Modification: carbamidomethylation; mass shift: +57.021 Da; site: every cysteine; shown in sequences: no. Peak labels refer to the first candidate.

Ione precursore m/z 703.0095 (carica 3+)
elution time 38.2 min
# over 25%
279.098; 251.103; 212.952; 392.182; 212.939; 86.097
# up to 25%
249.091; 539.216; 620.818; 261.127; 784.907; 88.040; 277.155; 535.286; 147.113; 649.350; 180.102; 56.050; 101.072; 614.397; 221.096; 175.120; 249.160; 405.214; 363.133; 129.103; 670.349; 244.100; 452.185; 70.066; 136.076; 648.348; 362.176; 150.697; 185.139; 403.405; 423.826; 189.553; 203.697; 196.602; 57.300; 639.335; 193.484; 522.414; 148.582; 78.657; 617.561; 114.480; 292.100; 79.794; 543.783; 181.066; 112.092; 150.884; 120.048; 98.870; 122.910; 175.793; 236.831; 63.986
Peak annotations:
y1	147.113
y5	614.397
y10^2	535.286
y12^2	620.818
y13^2	670.349
y15^2	784.907
b2	279.098
b3	392.182
b4	539.216
y1-H2O	129.103
a1	88.040
a2	251.103
int M(ox)T-CO	221.096
int M(ox)T	249.091
int YL-CO	249.160
int LM(ox)	261.127
int YL	277.155
int LM(ox)T	362.176
immonium P	70.066
immonium L/I	86.097
immonium Q	101.072
immonium Y	136.076
Call: DYLM(ox)TQVGNPDGADKPNKK
Estimated probability: 0.90
Also possible: n/a
Formula: C89H143N25O32S
Theoretical neutral mass: 2106.0052 Da
Precursor mass error: +0.7 ppm
Bonds covered: 8 of 18
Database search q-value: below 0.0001
Protein match: Fructose-bisphosphate aldolase (CNAG_06770, J9VI18)
Protein positions: 309-327
Species: Cryptococcus neoformans
Observed mass: 2106.007 Da
Residues whose order the peaks leave open: D1-Y2, T5-Q6, G8-N9, P10-D14, K15-K18

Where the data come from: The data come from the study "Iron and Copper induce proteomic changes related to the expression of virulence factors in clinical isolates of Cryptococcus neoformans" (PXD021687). The sample was sourced from Cryptococcus neoformans VNI. Sample conditions: strain: clinical isolate 2807 (VNI); material: cytoplasmic protein extract of yeast cells; medium: minimal medium. The digestion used trypsin. Mass spectrometer used: Q Exactive HF.